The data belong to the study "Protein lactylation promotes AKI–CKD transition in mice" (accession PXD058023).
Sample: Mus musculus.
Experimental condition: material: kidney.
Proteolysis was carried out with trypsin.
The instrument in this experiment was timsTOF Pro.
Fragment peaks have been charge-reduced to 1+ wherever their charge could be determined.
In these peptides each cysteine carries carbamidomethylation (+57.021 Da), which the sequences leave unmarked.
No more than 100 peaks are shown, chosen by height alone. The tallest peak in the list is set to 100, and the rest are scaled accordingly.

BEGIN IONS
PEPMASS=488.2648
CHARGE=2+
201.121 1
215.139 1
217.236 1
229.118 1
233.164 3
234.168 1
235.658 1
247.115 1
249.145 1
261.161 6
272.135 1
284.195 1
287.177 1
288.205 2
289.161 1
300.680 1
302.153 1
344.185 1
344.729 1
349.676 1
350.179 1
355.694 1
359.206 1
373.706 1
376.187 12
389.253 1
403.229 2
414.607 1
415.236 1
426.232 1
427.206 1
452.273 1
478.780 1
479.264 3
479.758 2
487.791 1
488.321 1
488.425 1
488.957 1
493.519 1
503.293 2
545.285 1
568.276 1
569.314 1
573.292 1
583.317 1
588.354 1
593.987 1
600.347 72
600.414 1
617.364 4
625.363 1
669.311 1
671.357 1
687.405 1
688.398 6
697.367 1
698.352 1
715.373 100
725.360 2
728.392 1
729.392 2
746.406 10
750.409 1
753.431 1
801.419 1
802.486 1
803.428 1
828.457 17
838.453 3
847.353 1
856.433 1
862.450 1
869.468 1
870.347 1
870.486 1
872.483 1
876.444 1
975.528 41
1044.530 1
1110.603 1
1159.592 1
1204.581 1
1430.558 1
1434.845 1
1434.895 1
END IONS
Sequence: FLDPK[hydroxyisobutyryl]NR
How sure: 0.90
Molecular formula: C44H70N12O13; Calculated mass: 974.5185 Da; Share of listed intensity explained: 82%; Backbone bonds with an ion: 6 of 6; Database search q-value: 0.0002; Taxon: Mus musculus; Observed mass: 974.515 Da; Order not shown by the fragments: none
Peaks accounted for: 289.161 is y2, 503.293 is y3, 600.347 is y4, 300.680 is y4++, 715.373 is y5, 828.457 is y6, 261.161 is b2, 376.187 is b3, 344.185 is b5++, 801.419 is b6, 272.135 is y2-NH3, 583.317 is y4-NH3, 697.367 is y5-H2O, 698.352 is y5-NH3, 349.676 is y5-NH3++, 233.164 is a2, 479.264 is prec-H2O++, 479.758 is prec-NH3++, 975.528 is prec, 201.121 is int. LD-CO, 229.118 is int. LD, 426.232 is int. PK[hydroxyisobutyryl]N, 234.168 is a2 iso1